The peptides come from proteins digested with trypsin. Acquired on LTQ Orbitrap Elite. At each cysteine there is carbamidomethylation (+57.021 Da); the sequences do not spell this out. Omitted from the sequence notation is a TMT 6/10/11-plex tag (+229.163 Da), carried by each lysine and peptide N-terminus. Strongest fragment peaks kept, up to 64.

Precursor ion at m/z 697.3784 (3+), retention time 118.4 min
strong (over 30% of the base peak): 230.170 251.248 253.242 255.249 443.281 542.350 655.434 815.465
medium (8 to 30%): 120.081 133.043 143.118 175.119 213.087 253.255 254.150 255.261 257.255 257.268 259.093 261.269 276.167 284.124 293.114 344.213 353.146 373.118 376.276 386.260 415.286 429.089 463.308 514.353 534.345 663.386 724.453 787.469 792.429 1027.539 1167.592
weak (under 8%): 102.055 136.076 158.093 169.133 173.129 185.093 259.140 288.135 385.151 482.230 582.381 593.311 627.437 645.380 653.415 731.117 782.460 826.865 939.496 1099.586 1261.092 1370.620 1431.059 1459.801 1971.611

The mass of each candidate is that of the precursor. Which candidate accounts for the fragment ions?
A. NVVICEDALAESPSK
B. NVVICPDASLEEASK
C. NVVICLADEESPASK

B - NVVICPDASLEEASK. Count the b and y ions that match: 7 for A, 11 for B and 8 for C.

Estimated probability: 99%
Interpreted peaks: 376.28 -> y1+, 463.31 -> y2+, 534.35 -> y3+, 663.39 -> y4+, 792.43 -> y5+, 344.21 -> b1+, 443.28 -> b2+, 542.35 -> b3+, 655.43 -> b4+, 815.47 -> b5+, 1027.54 -> b7+, 645.38 -> y4-H2O+, 1167.59 -> b9-H2O+, 415.29 -> a2+, 514.35 -> a3+, 627.44 -> a4+, 787.47 -> a5+, 185.09 -> internal PD-CO, 213.09 -> internal PD, 259.09 -> internal EE, 284.12 -> internal PDA, 373.12 -> internal CPD, 102.06 -> imm(E), 133.04 -> imm(C(cam)), 230.17 -> intact tag